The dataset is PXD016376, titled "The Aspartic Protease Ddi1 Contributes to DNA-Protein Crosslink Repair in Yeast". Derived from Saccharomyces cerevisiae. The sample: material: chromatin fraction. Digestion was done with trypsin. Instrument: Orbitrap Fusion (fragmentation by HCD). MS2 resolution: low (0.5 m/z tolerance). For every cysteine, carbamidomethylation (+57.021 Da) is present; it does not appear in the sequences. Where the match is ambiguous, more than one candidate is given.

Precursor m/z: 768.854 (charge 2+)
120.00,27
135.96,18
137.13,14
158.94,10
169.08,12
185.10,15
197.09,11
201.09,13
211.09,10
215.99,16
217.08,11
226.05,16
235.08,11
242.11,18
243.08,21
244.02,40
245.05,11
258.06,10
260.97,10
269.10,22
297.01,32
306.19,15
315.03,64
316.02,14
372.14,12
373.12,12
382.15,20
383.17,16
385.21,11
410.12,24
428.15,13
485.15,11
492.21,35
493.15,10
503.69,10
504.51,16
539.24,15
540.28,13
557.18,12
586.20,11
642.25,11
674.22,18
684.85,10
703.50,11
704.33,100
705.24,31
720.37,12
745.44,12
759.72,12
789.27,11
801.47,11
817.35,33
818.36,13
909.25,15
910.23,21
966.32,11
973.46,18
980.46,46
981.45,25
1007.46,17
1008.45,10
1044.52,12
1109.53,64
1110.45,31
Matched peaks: y2 = 306.19 | y4 = 492.21 | y6 = 704.33 | y7 = 817.35 | y8 = 980.46 | y9 = 1109.53 | b2 = 244.02 | b3 = 315.03 | b4 = 428.15 | b5 = 557.18 | b6 = 720.37 | b2-18 = 226.05 | b4-18 = 410.12 | b5-18 = 539.24 | a2 = 215.99 | precursor-18^2 = 759.72 | immonium Y = 135.96 | y4 13C = 493.15 | y6 13C = 705.24 | y7 13C = 818.36 | y8 13C = 981.45 | y9 13C = 1110.45
Match: ENAIEYLPDGEMR
How sure: 0.99
Molecular formula: C65H101N17O24S | Theoretical neutral mass: 1535.6926 Da | Share of listed intensity explained: 52% | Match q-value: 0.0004 | Protein match: Large subunit GTPase 1 (LSG1, P53145) | Protein's organism: Saccharomyces cerevisiae | Measured neutral mass: 1535.693 Da | Order not shown by the fragments: E1-N2, P8-D9, G10-E11, M12-R13